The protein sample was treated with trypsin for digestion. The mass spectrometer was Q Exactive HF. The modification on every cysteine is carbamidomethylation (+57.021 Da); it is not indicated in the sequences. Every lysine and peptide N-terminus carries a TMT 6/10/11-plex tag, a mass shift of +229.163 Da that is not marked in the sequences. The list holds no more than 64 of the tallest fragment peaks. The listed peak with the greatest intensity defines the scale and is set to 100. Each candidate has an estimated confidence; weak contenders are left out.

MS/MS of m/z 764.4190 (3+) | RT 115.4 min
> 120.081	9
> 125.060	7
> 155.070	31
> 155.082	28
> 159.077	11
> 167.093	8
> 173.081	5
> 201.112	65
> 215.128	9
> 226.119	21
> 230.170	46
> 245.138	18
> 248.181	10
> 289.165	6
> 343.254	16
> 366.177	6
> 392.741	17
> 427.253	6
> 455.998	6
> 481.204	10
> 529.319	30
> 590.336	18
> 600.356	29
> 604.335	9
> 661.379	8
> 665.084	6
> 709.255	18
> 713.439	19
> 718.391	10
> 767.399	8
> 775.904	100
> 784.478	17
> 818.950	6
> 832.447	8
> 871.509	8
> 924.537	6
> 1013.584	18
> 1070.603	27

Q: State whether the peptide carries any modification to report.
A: No modifications to list.

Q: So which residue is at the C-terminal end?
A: L/I (leucine or isoleucine).

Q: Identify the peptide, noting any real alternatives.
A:
1. IADALASAAGHLDDLPGALSAL (99%)

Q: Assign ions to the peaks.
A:
155.082  internal PG
159.077  internal AS
226.119  internal PGA
230.170  tag ion
343.254  b(1)
366.177  internal HLD
481.204  internal HLDD
529.319  b(3)
600.356  b(4)
604.335  b(11)++
713.439  b(5)
718.391  b(13)++
775.904  b(14)++
784.478  b(6)
832.447  b(15)++
871.509  b(7)
924.537  b(8)-H2O
1013.584  b(9)
1070.603  b(10)

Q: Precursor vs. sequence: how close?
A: The mass error is -0.9 ppm, as the calculated m/z is 764.4197.